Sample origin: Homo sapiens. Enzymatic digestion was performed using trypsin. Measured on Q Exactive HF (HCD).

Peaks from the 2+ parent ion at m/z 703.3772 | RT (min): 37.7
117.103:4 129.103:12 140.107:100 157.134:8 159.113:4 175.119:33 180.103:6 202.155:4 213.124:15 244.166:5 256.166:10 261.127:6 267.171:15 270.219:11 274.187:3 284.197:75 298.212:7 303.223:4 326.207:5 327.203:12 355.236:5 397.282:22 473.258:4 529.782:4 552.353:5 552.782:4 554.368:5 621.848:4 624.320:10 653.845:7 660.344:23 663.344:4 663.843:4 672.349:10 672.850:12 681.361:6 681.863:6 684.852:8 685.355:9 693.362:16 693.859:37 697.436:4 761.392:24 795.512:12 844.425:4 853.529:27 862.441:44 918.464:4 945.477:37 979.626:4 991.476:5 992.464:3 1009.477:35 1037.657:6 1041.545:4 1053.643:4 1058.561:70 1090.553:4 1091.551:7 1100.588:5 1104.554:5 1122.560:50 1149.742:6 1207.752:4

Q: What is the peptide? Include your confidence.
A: VK(prop)LM(ox)TTGNNTVR (fairly confident)

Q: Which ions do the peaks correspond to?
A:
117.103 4 ?
129.103 12 ?
140.107 100 ?
157.134 8 ?
159.113 4 ?
175.119 33 y1
180.103 6 ?
202.155 4 ?
213.124 15 ?
244.166 5 ?
256.166 10 ?
261.127 6 ?
267.171 15 b2-NH3
270.219 11 ?
274.187 3 y2
284.197 75 b2
298.212 7 ?
303.223 4 ?
326.207 5 ?
327.203 12 ?
355.236 5 ?
397.282 22 b3
473.258 4 ?
529.782 4 ?
552.353 5 ?
552.782 4 y10-H2O++
554.368 5 ?
621.848 4 y11-CH4SO++
624.320 10 ?
653.845 7 y11++
660.344 23 y6
663.344 4 ?
663.843 4 ?
672.349 10 ?
672.850 12 ?
681.361 6 ?
681.863 6 ?
684.852 8 ?
685.355 9 ?
693.362 16 ?
693.859 37 ?
697.436 4 ?
761.392 24 y7
795.512 12 ?
844.425 4 y8-H2O
853.529 27 ?
862.441 44 y8
918.464 4 ?
945.477 37 y9-CH4SO
979.626 4 ?
991.476 5 ?
992.464 3 ?
1009.477 35 y9
1037.657 6 ?
1041.545 4 ?
1053.643 4 ?
1058.561 70 y10-CH4SO
1090.553 4 ?
1091.551 7 ?
1100.588 5 ?
1104.554 5 y10-H2O
1122.560 50 y10
1149.742 6 ?
1207.752 4 ?